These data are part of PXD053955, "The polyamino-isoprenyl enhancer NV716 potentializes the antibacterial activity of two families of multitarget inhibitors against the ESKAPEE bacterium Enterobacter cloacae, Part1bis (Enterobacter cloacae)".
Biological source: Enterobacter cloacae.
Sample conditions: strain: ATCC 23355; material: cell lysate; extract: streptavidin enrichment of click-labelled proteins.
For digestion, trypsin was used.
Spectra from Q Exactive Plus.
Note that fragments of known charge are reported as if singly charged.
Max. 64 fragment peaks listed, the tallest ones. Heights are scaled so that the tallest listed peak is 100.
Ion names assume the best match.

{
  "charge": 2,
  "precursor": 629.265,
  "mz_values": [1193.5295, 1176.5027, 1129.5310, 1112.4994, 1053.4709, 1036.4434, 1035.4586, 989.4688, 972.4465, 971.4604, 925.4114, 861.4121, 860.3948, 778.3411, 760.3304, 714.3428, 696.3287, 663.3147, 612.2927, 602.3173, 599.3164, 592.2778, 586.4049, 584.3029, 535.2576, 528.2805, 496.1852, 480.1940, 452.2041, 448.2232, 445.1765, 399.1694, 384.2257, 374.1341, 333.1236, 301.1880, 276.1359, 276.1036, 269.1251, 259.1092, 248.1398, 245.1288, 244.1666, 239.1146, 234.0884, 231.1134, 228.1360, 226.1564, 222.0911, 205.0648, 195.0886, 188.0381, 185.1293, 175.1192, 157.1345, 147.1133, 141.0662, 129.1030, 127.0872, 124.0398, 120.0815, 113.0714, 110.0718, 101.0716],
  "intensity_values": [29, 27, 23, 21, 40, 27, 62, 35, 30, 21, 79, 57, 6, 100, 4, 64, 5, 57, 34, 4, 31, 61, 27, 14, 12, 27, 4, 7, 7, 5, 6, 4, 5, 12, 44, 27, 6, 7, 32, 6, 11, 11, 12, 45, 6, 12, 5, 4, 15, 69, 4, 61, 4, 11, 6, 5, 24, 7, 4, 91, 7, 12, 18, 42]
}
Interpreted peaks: 147.1133 = y1+ +K | 244.1666 = y2+ +P | 301.1880 = y3+ +G | 448.2232 = y4+ +M(ox) | 535.2576 = y5+ +S | 592.2778 = y6+ +G | 663.3147 = y7+ +A | 778.3411 = y8+ +D | 925.4114 = y9+ +F | 1053.4709 = y10+ +Q | 205.0648 = b2+ +GM(ox) | 333.1236 = b3+ +Q | 480.1940 = b4+ +F | 129.1030 = y1-H2O+ | 226.1564 = y2-H2O+ | 384.2257 = y4-CH4SO+ | 528.2805 = y6-CH4SO+ | 599.3164 = y7-CH4SO+ | 714.3428 = y8-CH4SO+ | 760.3304 = y8-H2O+ | 861.4121 = y9-CH4SO+ | 989.4688 = y10-CH4SO+ | 1035.4586 = y10-H2O+ | 1036.4434 = y10-NH3+ | 141.0662 = b2-CH4SO+ | 269.1251 = b3-CH4SO+ | 101.0716 = Q immonium | 120.0815 = F immonium
Possible peptides:
1. GM(ox)QFDAGSM(ox)GPK | near certain, 99%
Modifications: oxidation on M2 and oxidation on M9
Molecular formula: C51H80N14O19S2
Calculated mass: 1256.5166 Da
Matched intensity: 61%
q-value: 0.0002
Measured neutral mass: 1256.515 Da